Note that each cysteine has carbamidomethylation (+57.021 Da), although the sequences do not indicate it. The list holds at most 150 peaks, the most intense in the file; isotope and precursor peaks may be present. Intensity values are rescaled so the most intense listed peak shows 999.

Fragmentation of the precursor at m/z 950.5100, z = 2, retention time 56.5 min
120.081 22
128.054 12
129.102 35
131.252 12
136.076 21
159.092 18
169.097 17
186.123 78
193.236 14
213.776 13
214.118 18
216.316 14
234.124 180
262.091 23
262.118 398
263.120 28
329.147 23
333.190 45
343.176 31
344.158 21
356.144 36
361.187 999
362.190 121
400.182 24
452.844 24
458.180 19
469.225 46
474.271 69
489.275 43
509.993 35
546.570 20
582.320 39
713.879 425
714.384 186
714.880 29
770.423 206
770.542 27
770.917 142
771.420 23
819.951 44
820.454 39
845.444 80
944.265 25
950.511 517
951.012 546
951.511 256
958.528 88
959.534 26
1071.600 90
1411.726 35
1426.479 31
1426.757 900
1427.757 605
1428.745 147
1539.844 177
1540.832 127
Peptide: NFVLPEEIIQEVREGK, probability 0.90
Mods: none
Molecular formula: C85H138N22O27
Calculated mass: 1899.0102 Da
Bonds covered: 7 of 15
Protein match: MRG/MORF4L-binding protein (MRGBP, Q9NV56)
Residues: 104-119
Measured neutral mass: 1899.005 Da
Peak assignments:
Imm-F: 120.081
y1-H2O: 129.102
y2-H2O: 186.123
a2: 234.124
b2: 262.118
b2 13C: 263.120
a3: 333.190
b3-H2O: 343.176
b3-NH3: 344.158
int. PEE: 356.144
b3: 361.187
b3 13C: 362.190
int. LPEE: 469.225
b4: 474.271
y4: 489.275
y12²⁺: 713.879
y12²⁺ 13C: 714.384
y12²⁺ 13C2: 714.880
y13²⁺: 770.423
y14²⁺: 819.951
y14²⁺ 13C: 820.454
y7: 845.444
prec²⁺: 950.511
prec²⁺ 13C: 951.012
prec²⁺ 13C2: 951.511
y8: 958.528
y8 13C: 959.534
y9: 1071.600
b12: 1411.726
y12: 1426.757
y12 13C: 1427.757
y13: 1539.844

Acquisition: The biological source of the sample is Homo sapiens. The proteins were cleaved with trypsin. The fragmentation method was HCD.